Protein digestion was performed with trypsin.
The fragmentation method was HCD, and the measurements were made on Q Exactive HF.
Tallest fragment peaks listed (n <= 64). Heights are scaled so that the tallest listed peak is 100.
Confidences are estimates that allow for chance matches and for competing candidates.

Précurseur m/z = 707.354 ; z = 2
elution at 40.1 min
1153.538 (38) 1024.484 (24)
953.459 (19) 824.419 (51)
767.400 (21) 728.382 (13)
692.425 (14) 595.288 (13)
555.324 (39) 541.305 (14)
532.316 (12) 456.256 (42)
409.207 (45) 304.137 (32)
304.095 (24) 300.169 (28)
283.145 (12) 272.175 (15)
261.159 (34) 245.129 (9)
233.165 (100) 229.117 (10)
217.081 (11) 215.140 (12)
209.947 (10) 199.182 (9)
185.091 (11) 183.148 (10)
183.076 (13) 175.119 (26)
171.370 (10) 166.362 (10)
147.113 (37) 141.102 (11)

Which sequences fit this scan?
1) FIEAEGPDVPSPR, probability 99%

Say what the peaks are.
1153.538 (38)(y11) 1024.484 (24)(unknown)
953.459 (19)(y9) 824.419 (51)(y8)
767.400 (21)(y7) 728.382 (13)(unknown)
692.425 (14)(unknown) 595.288 (13)(unknown)
555.324 (39)(y5) 541.305 (14)(unknown)
532.316 (12)(unknown) 456.256 (42)(y4)
409.207 (45)(PDVP internal) 304.137 (32)(unknown)
304.095 (24)(unknown) 300.169 (28)(unknown)
283.145 (12)(unknown) 272.175 (15)(y2)
261.159 (34)(b2) 245.129 (9)(unknown)
233.165 (100)(a2) 229.117 (10)(unknown)
217.081 (11)(unknown) 215.140 (12)(unknown)
209.947 (10)(unknown) 199.182 (9)(unknown)
185.091 (11)(PS internal) 183.148 (10)(unknown)
183.076 (13)(unknown) 175.119 (26)(y1)
171.370 (10)(unknown) 166.362 (10)(unknown)
147.113 (37)(unknown) 141.102 (11)(unknown)

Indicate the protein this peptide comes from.
Synaptotagmin-like protein 1 (SYTL1, E1BBK9), residues 166 to 178.